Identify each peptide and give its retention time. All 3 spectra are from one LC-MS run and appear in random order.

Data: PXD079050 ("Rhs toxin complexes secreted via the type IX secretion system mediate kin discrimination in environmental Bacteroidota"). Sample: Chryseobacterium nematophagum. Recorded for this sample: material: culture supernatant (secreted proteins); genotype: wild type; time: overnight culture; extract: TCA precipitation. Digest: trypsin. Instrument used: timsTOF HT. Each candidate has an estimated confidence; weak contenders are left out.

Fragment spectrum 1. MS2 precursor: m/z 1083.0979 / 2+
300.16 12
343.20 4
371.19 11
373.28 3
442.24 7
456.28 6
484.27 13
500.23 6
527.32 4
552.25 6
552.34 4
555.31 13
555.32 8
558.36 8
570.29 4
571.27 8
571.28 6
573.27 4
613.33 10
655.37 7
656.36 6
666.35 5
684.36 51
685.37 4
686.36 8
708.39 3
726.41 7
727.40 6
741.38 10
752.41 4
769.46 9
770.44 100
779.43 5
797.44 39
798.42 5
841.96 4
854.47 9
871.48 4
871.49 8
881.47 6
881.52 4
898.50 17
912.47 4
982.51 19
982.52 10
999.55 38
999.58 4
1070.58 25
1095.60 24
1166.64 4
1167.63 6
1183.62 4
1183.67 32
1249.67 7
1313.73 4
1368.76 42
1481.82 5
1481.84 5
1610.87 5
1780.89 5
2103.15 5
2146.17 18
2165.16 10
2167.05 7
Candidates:
  IADALAELGQLATQPDANIIK [firm, 99%]
Assigned peaks:
300.16: b3
343.20: a4
371.19: b4
373.28: y3
456.28: a5
484.27: b5
527.32: a6
555.31: b6
558.36: y5
656.36: a7
666.35: b7-H2O
684.36: b7
770.44: y7
779.43: b8-H2O
797.44: b8
854.47: b9
881.47: y8-NH3
898.50: y8
982.52: b10
999.55: y9
1070.58: y10
1095.60: b11
1166.64: b12
1167.63: b12 isotope
1183.67: y11
1249.67: b13-H2O
1368.76: y13
1481.84: y14
1610.87: y15
Retention time: 59.5 min

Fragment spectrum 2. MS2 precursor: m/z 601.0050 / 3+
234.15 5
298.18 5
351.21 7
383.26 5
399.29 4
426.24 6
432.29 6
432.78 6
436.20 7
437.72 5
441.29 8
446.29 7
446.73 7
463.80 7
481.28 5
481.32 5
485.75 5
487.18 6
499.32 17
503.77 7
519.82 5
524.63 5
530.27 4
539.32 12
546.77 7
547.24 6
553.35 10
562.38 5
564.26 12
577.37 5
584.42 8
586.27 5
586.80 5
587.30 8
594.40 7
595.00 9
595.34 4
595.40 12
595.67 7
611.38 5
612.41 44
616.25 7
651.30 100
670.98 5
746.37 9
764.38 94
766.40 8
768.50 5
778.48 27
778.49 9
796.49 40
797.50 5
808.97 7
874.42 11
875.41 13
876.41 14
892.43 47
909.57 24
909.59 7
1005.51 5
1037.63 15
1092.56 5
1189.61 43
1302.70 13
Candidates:
  GKISILPSLQLSQDSSK [firm, 99%]
Assigned peaks:
234.15: y2
298.18: int LPS
436.20: y4
437.72: y8-H2O^2+
446.29: b9-H2O^2+
446.73: y8^2+
481.32: b5-H2O
499.32: b5
546.77: y10^2+
547.24: y5-NH3
564.26: y5
586.80: y11-NH3^2+
594.40: b6-H2O
595.00: prec-H2O^3+
595.34: prec-NH3^3+
595.67: prec-NH3^3+ isotope
612.41: b6
651.30: y6
746.37: y7-H2O
764.38: y7
768.50: a8
778.48: b8-H2O
796.49: b8
874.42: y8-H2O
875.41: y8-NH3
876.41: y8-NH3 isotope
892.43: y8
909.57: b9
1005.51: y9
1037.63: b10
1092.56: y10
1189.61: y11
1302.70: y12
Retention time: 43.6 min

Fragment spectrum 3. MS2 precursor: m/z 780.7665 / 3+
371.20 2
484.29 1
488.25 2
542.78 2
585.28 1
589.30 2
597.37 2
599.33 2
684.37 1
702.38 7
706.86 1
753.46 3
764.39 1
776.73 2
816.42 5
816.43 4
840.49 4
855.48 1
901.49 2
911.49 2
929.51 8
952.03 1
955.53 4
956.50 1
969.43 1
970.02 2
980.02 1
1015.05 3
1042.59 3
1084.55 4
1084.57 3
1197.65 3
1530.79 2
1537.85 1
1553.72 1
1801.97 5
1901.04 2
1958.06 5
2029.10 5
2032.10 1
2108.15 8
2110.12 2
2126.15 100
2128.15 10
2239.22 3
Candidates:
  TLPAGVYTLNLLEDSGVIISHK [firm, 99%]
Assigned peaks:
371.20: y3
484.29: y4
488.25: int PAGVY
542.78: y10^2+
589.30: int PAGVYT
597.37: y5
599.33: y11^2+
684.37: b7-H2O
702.38: b7
753.46: y7
840.49: y8
901.49: y16^2+
955.53: y9
1015.05: y19^2+
1084.57: y10
1197.65: y11
1537.85: y14
1801.97: y16
1901.04: y17
1958.06: y18
2029.10: y19
2108.15: y20-H2O
2126.15: y20
2239.22: y21
Retention time: 61.6 min